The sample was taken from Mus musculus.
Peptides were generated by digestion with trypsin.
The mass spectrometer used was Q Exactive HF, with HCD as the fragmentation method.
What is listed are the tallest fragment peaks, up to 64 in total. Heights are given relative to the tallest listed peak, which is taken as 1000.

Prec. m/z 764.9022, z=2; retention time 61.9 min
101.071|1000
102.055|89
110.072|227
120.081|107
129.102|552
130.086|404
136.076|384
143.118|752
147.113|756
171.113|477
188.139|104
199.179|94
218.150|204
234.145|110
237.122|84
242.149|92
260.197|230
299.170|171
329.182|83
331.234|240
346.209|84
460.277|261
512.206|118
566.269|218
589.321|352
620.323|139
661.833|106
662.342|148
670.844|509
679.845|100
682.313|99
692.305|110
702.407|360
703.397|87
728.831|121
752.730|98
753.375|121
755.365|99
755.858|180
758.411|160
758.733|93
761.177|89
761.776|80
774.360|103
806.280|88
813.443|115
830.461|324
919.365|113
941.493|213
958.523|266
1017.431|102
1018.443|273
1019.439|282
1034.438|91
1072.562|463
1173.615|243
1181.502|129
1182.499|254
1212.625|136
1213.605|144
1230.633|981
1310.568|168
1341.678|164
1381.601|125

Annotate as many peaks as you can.
m/z 147.11: y1+
m/z 260.20: y2+
m/z 331.23: y3+
m/z 460.28: y4+
m/z 589.32: y5+
m/z 702.41: y6+
m/z 830.46: y7+
m/z 958.52: y8+
m/z 1072.56: y9+
m/z 1173.62: y10+
m/z 1230.63: y11+
m/z 679.85: y12++
m/z 171.11: b2+
m/z 299.17: b3+
m/z 129.10: y1-H2O+
m/z 130.09: y1-NH3+
m/z 813.44: y7-NH3+
m/z 941.49: y8-NH3+
m/z 1212.63: y11-H2O+
m/z 1213.61: y11-NH3+
m/z 1341.68: y12-NH3+
m/z 670.84: y12-H2O++
m/z 682.31: b7-NH3+
m/z 143.12: a2+
m/z 242.15: LQ internal
m/z 101.07: Imm-Q
m/z 102.06: Imm-E

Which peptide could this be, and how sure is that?
GLQGTNQQLEEALK [almost certain]